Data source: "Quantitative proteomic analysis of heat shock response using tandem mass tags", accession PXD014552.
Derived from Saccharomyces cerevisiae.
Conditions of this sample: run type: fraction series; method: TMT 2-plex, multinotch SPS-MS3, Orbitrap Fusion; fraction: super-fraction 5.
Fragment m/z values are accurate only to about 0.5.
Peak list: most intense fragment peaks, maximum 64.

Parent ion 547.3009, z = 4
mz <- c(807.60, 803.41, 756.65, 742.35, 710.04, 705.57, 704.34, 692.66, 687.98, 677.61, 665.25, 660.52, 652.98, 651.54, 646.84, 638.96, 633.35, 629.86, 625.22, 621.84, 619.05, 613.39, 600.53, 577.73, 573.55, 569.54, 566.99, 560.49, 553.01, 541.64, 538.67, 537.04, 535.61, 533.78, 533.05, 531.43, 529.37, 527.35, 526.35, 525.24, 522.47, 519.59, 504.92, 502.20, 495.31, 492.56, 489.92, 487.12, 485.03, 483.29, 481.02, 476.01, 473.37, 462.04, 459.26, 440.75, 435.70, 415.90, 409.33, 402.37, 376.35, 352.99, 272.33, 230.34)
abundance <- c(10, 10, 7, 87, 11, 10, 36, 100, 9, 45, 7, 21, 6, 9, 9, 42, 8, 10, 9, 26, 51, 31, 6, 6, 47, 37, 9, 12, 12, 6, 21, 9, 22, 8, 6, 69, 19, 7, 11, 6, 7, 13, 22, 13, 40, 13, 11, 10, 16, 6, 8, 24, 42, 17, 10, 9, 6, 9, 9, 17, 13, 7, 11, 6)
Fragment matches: 272.33 y2, 409.33 y3, 522.47 y4, 504.92 y6(2+), 569.54 y7(2+), 619.05 y8(2+), 692.66 y9(2+), 742.35 y10(2+), 495.31 y10(3+), 807.60 y11(2+), 502.20 b3, 573.55 b4, 704.34 b5, 803.41 b6, 476.01 b7(2+), 525.24 b8(2+)
Putative peptide: [TMT6plex]-GSQAMVM[Oxidation]VEEK[TMT6plex]LHPR (very strong)
Modifications: a TMT 6/10/11-plex tag on the N-terminus, oxidation on M7 and a TMT 6/10/11-plex tag on K11
Theoretical neutral mass: 2185.1753 Da
Error: -0.4 ppm
Protein match: Vacuolar protein sorting-associated protein 1 (VPS1, P21576)
Residues: 537-551
Order taken from the database: G1-Q3, E10-K11, P14-R15